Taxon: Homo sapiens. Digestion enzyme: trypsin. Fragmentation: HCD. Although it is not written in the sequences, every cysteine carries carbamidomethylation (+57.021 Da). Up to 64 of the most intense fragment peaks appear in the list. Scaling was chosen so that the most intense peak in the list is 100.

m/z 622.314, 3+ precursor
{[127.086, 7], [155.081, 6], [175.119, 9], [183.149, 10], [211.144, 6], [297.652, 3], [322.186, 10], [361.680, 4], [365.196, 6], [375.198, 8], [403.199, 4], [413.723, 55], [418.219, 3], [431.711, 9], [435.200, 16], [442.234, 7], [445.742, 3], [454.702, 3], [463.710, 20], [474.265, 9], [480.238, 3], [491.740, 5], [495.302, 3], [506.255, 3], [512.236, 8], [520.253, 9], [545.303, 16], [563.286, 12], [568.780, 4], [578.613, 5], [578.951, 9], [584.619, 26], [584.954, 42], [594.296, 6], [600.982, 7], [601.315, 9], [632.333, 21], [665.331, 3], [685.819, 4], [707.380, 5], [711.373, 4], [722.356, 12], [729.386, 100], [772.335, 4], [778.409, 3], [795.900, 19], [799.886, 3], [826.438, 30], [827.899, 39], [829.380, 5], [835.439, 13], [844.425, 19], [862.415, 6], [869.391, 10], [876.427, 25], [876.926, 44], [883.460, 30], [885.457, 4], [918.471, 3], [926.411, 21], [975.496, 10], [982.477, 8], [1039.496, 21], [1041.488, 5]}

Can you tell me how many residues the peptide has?
Peptide length = 19 residues.

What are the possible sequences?
LPGARPDAGM[Oxidation]GPPSAVAER, confident, 99%

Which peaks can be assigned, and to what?
729.386 y7, 413.723 y8++, 876.926 y18++ M+1, 584.954 y18+++ M+1, 827.899 y17++, 883.460 y9, 826.438 y8, 584.619 y18+++, 876.427 y18++, 1039.496 b11, 632.333 y6, 844.425 y18-CH4SO++, 795.900 y17-CH4SO++, 545.303 y5, 835.439 b9, 975.496 b11-CH4SO, 183.149 a2, 175.119 y1, 474.265 y4, 520.253 b11++, 601.315 p-CH4SO+++ M+1, 375.198 y3, 982.477 b10, 127.086 int PG-CO, 600.982 p-CH4SO+++, 442.234 y9++, 594.296 int PGARPD, 365.196 y7++, 155.081 int PG, 211.144 b2, 491.740 b10++, 707.380 b7, 711.373 y7-H2O, 685.819 y14++, 568.780 b12++, 418.219 b9++, 495.302 b5, 918.471 b10-CH4SO